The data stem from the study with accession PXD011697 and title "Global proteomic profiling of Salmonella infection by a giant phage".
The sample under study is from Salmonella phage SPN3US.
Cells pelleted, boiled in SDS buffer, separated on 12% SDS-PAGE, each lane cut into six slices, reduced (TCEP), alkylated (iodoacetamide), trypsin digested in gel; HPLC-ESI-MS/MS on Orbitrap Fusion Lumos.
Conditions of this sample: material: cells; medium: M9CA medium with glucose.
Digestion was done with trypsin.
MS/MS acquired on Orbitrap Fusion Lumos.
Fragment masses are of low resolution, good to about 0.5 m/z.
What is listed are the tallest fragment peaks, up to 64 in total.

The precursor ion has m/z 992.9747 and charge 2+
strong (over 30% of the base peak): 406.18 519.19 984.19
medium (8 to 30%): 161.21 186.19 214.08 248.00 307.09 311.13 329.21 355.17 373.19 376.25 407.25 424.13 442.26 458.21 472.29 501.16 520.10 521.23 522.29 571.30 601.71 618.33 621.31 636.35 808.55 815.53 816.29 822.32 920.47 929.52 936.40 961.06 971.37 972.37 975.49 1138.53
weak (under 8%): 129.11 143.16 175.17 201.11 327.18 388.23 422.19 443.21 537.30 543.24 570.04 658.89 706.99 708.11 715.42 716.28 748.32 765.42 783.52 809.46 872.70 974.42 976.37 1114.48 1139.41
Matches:
1) IEDNVVIHENGVENM(+15.99)TR (99%)
Formula: C81H133N25O31S | Precursor mass error: +1.4 ppm | Bond coverage: 8 of 16 | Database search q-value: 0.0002 | Precursor neutral mass: 1983.935 Da
Ion assignments:
175.17 → y1
537.30 → y4
822.32 → y7
936.40 → y8
472.29 → b4
571.30 → b5
783.52 → b7
920.47 → b8
406.18 → y3-NH3
519.19 → y4-H2O
543.24 → a5
984.19 → parent-H2O++
407.25 → y3-NH3 iso1
520.10 → y4-H2O iso1